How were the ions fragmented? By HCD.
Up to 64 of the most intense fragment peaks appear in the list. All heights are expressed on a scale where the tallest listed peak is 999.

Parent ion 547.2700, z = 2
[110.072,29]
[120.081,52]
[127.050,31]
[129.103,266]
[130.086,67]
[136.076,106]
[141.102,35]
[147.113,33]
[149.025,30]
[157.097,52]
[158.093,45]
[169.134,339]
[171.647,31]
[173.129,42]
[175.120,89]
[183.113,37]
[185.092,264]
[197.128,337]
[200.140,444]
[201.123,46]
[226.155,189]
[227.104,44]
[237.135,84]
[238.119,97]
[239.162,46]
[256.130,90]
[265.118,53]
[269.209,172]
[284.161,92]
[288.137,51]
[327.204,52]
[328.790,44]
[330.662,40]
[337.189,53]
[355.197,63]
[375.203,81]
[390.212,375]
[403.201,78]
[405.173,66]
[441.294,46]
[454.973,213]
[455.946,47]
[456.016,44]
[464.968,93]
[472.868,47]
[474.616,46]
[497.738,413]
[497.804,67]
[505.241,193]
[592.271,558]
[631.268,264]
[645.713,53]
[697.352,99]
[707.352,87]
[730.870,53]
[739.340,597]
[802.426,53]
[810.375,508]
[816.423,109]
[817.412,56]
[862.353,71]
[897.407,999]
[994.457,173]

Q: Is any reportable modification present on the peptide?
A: None.

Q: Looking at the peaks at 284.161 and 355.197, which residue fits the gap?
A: The spacing of 71.036 matches alanine (A), whose residue mass is 71.037.

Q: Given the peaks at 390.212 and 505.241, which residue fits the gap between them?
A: Observed difference: 115.029. Matching residue: aspartate (D). Residue mass: 115.027.

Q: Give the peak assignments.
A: 120.08 imm(F) | 157.10 int. PS-28 | 158.09 y1-17 | 169.13 a2 | 175.12 y1 | 185.09 int. PS | 197.13 b2 | 238.12 int. PSA-18 | 256.13 int. PSA | 284.16 b3 | 327.20 a4 | 337.19 b4-18 | 355.20 b4 | 390.21 y3 | 403.20 int. PSAF | 497.74 y9(2+) | 505.24 y4 | 592.27 y5 | 739.34 y6 | 810.38 y7 | 897.41 y8 | 994.46 y9

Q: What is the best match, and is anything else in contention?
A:
- VPSAFSDQSR (confidence 99%)

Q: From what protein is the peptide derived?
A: Serine/arginine repetitive matrix protein 2 (SRRM2, Q9UQ35), residues 2451 to 2460.

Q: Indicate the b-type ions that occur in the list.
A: b2, b3 and b4.

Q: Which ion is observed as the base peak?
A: The ion observed at m/z 897.407 is y8. It represents the last 8 residues (SAFSDQSR), charge 1+.

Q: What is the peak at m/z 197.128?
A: m/z 197.128 is labelled b2, which refers to the first 2 residues (VP), charge 1+.